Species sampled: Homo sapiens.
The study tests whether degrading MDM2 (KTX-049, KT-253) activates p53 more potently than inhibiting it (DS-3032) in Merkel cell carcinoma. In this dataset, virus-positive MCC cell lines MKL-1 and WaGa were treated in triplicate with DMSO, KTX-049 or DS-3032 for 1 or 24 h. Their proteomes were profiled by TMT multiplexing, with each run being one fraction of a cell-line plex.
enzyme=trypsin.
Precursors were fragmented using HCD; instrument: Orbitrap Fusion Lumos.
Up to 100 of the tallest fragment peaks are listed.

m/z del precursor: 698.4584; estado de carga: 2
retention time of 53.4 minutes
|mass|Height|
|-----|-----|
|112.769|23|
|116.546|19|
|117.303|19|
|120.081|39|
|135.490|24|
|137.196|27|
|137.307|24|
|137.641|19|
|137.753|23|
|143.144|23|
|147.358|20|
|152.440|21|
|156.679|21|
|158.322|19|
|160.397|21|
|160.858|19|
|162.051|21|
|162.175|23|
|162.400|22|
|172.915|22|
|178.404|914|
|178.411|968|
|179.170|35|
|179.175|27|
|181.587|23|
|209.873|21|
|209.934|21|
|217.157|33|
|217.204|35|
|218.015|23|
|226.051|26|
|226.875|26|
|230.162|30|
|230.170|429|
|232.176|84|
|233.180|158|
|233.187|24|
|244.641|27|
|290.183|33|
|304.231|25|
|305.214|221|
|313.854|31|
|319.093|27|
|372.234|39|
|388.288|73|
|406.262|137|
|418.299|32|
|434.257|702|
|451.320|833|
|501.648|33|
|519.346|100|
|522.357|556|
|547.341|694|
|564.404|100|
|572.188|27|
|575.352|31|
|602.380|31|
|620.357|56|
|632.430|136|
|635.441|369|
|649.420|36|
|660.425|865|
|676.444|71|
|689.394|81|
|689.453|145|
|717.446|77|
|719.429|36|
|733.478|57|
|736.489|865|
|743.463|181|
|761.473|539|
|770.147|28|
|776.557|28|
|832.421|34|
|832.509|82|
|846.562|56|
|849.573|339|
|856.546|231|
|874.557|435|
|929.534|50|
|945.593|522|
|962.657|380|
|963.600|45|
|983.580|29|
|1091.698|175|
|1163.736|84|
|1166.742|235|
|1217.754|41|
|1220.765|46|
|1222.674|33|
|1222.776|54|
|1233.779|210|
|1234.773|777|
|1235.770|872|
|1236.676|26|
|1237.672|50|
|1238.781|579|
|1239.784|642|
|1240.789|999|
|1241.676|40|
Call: (tmtpro)-ELITLAK(tmtpro) 0.99
Modified residues: a TMTpro tag on the N-terminus and a TMTpro tag on K7; Calculated monoisotopic mass: 1394.8994 Da; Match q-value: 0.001; Order not fixed by the main ion series: none
What each peak is: 451.320 = y1 | 522.357 = y2 | 635.441 = y3 | 736.489 = y4 | 849.573 = y5 | 962.657 = y6 | 434.257 = b1 | 547.341 = b2 | 660.425 = b3 | 761.473 = b4 | 874.557 = b5 | 945.593 = b6 | 743.463 = b4-H2O | 856.546 = b5-H2O | 406.262 = a1 | 519.346 = a2 | 632.430 = a3 | 733.478 = a4 | 846.562 = a5 | 689.453 = p-H2O++ | 305.214 = tag ion